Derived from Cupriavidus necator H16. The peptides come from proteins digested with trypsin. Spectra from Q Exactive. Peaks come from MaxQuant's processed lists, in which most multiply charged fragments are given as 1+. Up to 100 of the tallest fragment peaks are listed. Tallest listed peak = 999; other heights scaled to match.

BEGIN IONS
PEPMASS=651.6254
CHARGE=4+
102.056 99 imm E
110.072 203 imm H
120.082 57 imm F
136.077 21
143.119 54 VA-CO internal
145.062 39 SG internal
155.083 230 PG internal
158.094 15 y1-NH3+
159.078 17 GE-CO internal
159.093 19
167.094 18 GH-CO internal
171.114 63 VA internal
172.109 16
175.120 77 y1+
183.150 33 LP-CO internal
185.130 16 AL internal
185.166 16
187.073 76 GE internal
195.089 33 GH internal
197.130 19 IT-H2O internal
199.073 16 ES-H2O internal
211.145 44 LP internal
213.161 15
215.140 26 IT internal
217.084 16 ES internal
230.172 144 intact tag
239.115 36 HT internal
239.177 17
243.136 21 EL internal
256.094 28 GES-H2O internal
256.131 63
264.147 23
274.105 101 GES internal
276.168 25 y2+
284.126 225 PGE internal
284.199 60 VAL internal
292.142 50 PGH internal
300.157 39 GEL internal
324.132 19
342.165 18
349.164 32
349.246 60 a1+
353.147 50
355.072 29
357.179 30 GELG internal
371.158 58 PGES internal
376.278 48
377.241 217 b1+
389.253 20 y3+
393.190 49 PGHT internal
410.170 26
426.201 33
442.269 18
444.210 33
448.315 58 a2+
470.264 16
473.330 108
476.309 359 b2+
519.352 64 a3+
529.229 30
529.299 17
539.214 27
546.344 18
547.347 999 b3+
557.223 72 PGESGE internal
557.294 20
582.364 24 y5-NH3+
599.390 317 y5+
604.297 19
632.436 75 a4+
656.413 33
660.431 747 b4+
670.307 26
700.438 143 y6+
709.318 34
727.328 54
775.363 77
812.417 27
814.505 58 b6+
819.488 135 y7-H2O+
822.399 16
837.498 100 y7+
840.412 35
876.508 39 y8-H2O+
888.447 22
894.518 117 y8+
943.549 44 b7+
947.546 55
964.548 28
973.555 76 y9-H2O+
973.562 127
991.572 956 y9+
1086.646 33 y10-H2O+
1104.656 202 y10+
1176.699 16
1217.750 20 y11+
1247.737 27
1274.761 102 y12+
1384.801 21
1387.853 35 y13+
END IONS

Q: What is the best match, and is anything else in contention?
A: (+229.16)-FVALPGESGELGILPGHTPLITR (prob. 99%)